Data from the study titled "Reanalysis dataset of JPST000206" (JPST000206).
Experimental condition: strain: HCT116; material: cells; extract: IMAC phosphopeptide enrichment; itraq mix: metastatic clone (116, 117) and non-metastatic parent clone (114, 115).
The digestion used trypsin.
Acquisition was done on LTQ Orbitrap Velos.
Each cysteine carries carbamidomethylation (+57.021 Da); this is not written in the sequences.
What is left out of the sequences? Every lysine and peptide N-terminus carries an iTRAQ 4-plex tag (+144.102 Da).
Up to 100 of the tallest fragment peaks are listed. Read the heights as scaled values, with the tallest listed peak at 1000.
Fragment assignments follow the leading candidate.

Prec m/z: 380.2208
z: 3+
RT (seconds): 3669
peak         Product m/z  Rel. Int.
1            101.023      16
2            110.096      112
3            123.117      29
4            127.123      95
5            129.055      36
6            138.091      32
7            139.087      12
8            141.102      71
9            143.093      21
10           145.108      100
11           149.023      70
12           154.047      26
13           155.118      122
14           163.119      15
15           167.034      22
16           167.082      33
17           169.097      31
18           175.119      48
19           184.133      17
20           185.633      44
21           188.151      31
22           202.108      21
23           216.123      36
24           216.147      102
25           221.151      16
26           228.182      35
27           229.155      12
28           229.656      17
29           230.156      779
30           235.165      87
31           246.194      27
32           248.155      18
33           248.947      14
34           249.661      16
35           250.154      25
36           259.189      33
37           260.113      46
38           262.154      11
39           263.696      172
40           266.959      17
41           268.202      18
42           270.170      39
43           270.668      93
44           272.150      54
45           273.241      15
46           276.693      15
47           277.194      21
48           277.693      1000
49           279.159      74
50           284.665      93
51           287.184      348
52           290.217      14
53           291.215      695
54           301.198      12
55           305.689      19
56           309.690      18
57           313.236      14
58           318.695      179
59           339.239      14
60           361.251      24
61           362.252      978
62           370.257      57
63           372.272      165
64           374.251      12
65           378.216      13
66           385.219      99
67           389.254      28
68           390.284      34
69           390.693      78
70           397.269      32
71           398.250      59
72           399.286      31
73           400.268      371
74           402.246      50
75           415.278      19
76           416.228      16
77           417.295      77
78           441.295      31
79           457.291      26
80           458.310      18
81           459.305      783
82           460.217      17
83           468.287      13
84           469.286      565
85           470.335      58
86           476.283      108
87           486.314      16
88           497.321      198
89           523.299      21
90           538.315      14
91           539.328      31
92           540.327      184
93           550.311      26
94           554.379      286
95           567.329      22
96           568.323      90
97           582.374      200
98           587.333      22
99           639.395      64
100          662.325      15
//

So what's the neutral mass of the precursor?
Mass (neutral) 1137.641 Da, computed as (m/z − 1.00728) × 3.

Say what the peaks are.
| m/z | ion |
|---|---|
| 291.215 | y1 |
| 362.252 | y2 |
| 459.305 | y3 |
| 230.156 | y3^2 |
| 216.147 | b1 |
| 287.184 | b2 |
| 400.268 | b3 |
| 441.295 | y3-18 |
| 554.379 | y4-18 |
| 469.286 | b4-98 |
| 582.374 | b5-98 |
| 188.151 | a1 |
| 259.189 | a2 |
| 372.272 | a3 |
| 141.102 | int PA-28 |
| 169.097 | int PA |
| 145.108 | tag ion |

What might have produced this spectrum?
AALS[Phospho]LPAK
Match probability: 99%